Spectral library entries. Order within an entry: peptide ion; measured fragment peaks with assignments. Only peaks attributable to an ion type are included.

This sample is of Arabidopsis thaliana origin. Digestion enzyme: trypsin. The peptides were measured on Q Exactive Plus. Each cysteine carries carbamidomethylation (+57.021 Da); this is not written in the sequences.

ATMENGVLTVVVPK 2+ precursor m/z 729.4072
104.053	499	imm. M
129.103	101	y(1)-H2O
130.086	35	y(1)-NH3
145.097	137	a(2)
147.112	116	y(1)
155.081	54	b(2)-H2O
157.097	32	int GV
173.091	158	b(2)
205.101	77	int TM-CO
226.154	147	y(2)-H2O
233.094	121	int TM
244.092	40	int EN
244.165	999	y(2)
261.091	192	int ME
271.140	50	int NGV
286.120	260	b(3)-H2O
296.193	34	int VVP
300.189	50	int TVV
304.130	30	b(3)
314.204	27	int VLT
343.233	247	y(3)
362.135	44	int TME
375.130	63	int MEN
395.265	16	int VVVP
399.261	34	int TVVV
405.176	30	a(4)
413.272	101	int VLTV
432.152	35	int MENG
433.176	55	b(4)
442.299	89	y(4)
530.188	33	b(5)-NH3
541.364	69	y(5)
587.212	69	b(6)-NH3
604.249	29	b(6)
642.418	148	y(6)
686.274	41	b(7)-NH3
755.502	292	y(7)
854.569	61	y(8)
911.583	163	y(9)
1025.628	166	y(10)
1137.630	29	y(11)-NH3
1154.671	114	y(11)
1285.713	38	y(12)
Match confidence: 99%